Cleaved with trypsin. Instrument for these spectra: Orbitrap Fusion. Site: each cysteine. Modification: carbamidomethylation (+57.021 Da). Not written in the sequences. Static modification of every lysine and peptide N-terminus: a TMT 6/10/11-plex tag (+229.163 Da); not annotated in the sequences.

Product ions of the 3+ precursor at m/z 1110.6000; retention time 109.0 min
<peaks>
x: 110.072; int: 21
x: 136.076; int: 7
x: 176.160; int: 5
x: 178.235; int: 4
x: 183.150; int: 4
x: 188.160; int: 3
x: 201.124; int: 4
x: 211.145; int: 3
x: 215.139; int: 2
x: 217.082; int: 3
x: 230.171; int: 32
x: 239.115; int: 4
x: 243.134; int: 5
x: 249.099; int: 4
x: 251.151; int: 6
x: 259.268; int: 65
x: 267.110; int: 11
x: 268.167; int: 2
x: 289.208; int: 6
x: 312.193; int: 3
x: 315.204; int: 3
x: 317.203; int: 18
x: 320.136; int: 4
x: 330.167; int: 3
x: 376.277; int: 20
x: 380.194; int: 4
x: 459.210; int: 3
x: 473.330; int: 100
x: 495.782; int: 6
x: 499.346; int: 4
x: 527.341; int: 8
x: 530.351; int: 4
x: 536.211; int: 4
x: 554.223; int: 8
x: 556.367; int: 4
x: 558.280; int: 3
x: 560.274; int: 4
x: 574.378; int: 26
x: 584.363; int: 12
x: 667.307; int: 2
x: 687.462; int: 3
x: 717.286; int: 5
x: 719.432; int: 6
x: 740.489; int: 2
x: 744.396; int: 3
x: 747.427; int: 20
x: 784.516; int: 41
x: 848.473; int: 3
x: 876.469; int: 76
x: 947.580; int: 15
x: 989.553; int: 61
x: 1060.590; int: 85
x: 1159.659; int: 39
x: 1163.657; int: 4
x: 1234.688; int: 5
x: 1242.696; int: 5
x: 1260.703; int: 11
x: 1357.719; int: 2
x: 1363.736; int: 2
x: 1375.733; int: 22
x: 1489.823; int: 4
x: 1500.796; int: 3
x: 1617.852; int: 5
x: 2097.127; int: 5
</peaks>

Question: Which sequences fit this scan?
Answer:
#1 SPLGYELAVTDIEVIHEATDYPITPK	0.99

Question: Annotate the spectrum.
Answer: 473.330 y(2), 1060.590 b(8), 876.469 b(6), 989.553 b(7), 784.516 y(5), 1159.659 b(9), 230.171 cleaved tag, 574.378 y(3), 1375.733 b(11), 110.072 Imm-H, 747.427 b(5), 376.277 y(1), 317.203 b(1), 947.580 y(6), 584.363 b(4), 267.110 HE internal, 1260.703 b(10), 527.341 b(3), 136.076 Imm-Y, 289.208 a(1), 251.151 IH internal, 719.432 a(5), 1617.852 b(13), 1242.696 b(10)-H2O, 1234.688 y(9), 243.134 EL internal, 201.124 VT internal, 380.194 IHE internal, 239.115 HE-CO internal, 556.367 y(3)-H2O, 1163.657 y(8), 560.274 PLGYE internal, 183.150 PL-CO internal, 499.346 a(3), 249.099 HE-H2O internal, 687.462 y(4), 459.210 TDIE internal, 848.473 a(6), 1500.796 y(11), 312.193 PIT internal, 211.145 PL internal, 330.167 TDI internal, 217.082 TD internal, 1357.719 b(11)-H2O, 215.139 IT internal, 1363.736 y(10), 268.167 PLG internal

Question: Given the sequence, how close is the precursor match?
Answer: The expected m/z is 1110.6022, making the error -2.0 ppm.

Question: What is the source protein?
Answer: Asparagine--tRNA ligase (asnS, P39772), residues 81 to 106.

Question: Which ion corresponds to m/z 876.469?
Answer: You are looking at b(6) at m/z 876.469, which corresponds to the first 6 residues (SPLGYE), charge 1+.

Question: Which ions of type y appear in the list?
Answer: y1, y2, y3, y4, y5, y6, y8, y9, y10 and y11.